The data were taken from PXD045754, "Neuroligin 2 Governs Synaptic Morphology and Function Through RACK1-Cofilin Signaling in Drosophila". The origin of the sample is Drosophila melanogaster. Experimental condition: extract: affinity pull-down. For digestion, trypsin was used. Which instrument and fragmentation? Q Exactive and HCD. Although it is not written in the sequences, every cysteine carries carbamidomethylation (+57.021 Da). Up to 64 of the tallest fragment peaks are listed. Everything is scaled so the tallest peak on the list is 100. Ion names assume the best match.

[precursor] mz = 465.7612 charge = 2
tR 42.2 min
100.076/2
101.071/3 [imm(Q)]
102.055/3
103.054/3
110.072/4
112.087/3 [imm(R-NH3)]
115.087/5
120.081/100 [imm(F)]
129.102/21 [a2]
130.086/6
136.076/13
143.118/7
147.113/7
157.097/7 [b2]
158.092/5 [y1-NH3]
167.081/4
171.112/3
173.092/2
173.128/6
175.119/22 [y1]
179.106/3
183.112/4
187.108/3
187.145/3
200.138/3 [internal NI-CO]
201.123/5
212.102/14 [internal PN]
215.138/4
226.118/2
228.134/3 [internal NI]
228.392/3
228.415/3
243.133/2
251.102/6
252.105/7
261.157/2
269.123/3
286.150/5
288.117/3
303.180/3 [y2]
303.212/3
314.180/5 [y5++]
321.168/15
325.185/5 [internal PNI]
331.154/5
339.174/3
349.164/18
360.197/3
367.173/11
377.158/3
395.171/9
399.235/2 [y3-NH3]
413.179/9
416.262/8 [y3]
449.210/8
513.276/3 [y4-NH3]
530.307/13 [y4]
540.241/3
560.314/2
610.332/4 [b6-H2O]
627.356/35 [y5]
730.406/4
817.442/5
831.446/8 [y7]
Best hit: VGFPNIQR, firm
Mods: none | Calculated monoisotopic mass: 929.5083 Da | Share of listed intensity explained: 54% | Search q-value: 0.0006 | Precursor neutral mass: 929.508 Da